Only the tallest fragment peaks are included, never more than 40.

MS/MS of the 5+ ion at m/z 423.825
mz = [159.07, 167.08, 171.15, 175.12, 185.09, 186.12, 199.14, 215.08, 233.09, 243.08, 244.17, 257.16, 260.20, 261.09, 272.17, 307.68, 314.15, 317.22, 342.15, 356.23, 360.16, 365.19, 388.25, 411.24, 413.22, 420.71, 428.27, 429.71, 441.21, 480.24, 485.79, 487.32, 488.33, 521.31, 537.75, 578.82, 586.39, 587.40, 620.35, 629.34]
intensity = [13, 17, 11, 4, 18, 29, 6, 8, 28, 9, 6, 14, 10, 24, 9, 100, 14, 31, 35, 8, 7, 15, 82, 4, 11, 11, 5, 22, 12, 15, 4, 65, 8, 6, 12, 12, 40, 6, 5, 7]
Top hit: DASKKRLIEDTEDWRPR
Reliability: very strong, 99%
Intensity explained: 32% | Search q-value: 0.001 | Protein match: PDZ and LIM domain protein 5 (PDLIM5, Q96HC4) | Protein's organism: Homo sapiens | Stretches of unproven order: D1-E9
Labelled peaks: 159.07 -> a_2 | 175.12 -> y_1 | 272.17 -> y_2 | 307.68 -> y_4²⁺ | 365.19 -> y_5²⁺ | 411.24 -> y_3-NH3 | 420.71 -> y_6-H2O²⁺ | 428.27 -> y_3 | 429.71 -> y_6²⁺ | 480.24 -> y_7²⁺ | 521.31 -> b_9²⁺ | 537.75 -> y_8²⁺ | 578.82 -> b_10²⁺ | 629.34 -> b_11²⁺

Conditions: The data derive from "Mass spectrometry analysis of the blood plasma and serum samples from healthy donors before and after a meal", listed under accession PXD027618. The sample derives from Homo sapiens. Healthy donors gave serum before a meal and 3, 5, 7 and 9 h after a meal to follow how microbiota-derived (non-human) peptides in the bloodstream change over time after food intake. Serum peptidomes were searched against a combined human and human-microbiota protein database. The sample: material: blood serum; clinical group: healthy; extract: endogenous peptides (below 10 kDa ultrafiltrate, C18 desalted). Proteolytic digestion was not part of the sample preparation. The peptides were measured on Q Exactive HF.